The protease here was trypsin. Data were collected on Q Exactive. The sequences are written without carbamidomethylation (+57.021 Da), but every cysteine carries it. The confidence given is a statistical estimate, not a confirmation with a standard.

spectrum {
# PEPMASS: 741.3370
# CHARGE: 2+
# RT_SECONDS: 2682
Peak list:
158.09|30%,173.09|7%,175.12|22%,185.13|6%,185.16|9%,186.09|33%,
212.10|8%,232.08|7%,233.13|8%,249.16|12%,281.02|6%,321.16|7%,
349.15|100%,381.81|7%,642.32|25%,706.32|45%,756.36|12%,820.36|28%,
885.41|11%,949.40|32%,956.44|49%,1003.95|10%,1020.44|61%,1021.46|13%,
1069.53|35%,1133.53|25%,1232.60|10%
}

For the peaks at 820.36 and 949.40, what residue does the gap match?
A residue mass of 129.04, that of glutamate (E), matches the observed gap of 129.04.

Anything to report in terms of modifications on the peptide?
Reportable modification: yes; oxidation on M10.

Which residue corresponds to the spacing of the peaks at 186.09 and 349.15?
Gap 163.06: tyrosine (Y), residue mass 163.06.

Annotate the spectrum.
- 175.12: y1 +R
- 706.32: y6
- 820.36: y7 +N
- 949.40: y8 +E
- 1020.44: y9 +A
- 1133.53: y10 +L
- 186.09: b2 +NA
- 349.15: b3 +Y
- 642.32: y6-64
- 885.41: y8-64
- 1069.53: y10-64
- 158.09: a2
- 321.16: a3
- 185.13: int(LA)
- 212.10: int(NP)

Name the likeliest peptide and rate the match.
1. NAYLAENPEM(ox)ASR [almost certain]

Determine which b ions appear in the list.
b2 and b3.